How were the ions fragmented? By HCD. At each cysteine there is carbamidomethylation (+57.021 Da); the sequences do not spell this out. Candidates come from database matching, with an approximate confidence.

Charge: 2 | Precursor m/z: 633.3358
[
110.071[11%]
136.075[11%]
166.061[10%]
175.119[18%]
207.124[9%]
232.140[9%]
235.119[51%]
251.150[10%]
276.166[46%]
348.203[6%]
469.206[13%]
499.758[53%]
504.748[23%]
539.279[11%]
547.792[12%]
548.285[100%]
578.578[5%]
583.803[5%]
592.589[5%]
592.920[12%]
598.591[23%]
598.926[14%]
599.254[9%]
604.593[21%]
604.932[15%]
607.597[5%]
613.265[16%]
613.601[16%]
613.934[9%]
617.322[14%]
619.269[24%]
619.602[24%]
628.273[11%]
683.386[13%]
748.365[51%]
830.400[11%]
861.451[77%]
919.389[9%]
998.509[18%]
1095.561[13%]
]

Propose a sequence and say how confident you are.
VAPHLMEQ[+0.9840]LAR (prob. 0.99)

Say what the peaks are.
y9^2 548.285; y7 861.451; y8^2 499.758; PH internal 235.119; y6 748.365; y8 998.509; y1 175.119; y5 617.322; y9 1095.561; imm H 110.071; y9-H2O^2 539.279; HL internal 251.150; PH-CO internal 207.124; PHL internal 348.203; y10^2 583.803

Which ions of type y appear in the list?
y1, y5, y6, y7, y8, y9 and y10.